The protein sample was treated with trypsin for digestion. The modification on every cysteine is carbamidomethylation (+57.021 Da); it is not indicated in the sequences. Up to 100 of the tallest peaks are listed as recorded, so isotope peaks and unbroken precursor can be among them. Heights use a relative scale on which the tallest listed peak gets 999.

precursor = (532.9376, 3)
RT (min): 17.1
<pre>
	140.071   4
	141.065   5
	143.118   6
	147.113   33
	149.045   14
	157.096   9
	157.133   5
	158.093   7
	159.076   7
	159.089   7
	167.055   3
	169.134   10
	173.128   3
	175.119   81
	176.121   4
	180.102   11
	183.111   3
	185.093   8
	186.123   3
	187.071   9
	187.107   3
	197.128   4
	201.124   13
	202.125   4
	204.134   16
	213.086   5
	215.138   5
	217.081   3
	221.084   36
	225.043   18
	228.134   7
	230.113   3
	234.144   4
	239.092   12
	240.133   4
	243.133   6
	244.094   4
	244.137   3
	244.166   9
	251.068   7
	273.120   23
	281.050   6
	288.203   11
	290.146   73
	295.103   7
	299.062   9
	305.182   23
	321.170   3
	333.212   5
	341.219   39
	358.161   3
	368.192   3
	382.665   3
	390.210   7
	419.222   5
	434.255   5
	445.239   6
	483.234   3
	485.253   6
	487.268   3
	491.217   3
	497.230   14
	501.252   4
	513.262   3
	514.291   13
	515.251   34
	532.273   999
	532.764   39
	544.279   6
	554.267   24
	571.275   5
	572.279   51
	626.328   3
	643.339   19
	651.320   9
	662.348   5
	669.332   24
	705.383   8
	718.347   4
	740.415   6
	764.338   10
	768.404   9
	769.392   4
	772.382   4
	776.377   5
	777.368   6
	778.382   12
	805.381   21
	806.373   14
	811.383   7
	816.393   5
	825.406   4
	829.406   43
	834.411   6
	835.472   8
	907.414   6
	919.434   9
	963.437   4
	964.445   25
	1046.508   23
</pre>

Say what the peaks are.
147.113,y1
244.094,internal GEG
244.166,y2
341.219,y3
485.253,b5
513.262,y11++
554.267,b6-H2O
572.279,b6
643.339,y7
651.320,b7-H2O
669.332,b7
768.404,b8
772.382,y8
811.383,y9-H2O
829.406,y9

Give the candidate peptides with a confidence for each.
SRSPGSPVGEGTGSPPK 99%